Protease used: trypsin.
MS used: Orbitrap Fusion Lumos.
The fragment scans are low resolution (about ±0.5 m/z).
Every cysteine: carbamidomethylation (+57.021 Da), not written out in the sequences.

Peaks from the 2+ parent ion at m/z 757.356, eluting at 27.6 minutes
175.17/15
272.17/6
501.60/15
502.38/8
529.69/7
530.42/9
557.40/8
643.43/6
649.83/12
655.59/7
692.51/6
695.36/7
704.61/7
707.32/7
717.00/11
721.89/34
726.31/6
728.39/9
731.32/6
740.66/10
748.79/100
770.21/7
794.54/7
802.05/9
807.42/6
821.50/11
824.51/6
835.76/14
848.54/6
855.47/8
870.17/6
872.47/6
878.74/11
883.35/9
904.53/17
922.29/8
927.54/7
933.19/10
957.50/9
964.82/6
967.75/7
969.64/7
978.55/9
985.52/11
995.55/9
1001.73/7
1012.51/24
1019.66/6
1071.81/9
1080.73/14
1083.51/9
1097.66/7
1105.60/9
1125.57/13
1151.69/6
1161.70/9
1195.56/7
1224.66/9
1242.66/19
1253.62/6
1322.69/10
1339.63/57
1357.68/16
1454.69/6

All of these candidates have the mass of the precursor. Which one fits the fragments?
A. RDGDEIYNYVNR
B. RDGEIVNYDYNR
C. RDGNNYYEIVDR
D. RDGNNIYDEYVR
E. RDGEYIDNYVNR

Best fit: C
Matched b and y ions stand at 5 for A, 5 for B, 14 for C, 8 for D and 5 for E.

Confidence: secure, 99%
Fragment annotation:
m/z 175.17: y1
m/z 502.38: y4
m/z 557.40: b5
m/z 748.79: precursor-H2O²⁺
m/z 794.54: y6
m/z 855.47: a7
m/z 883.35: b7
m/z 957.50: y7
m/z 995.55: b8-NH3
m/z 1012.51: b8
m/z 1097.66: a9
m/z 1125.57: b9
m/z 1224.66: b10
m/z 1242.66: y10
m/z 1322.69: b11-NH3
m/z 1339.63: b11
m/z 1357.68: y11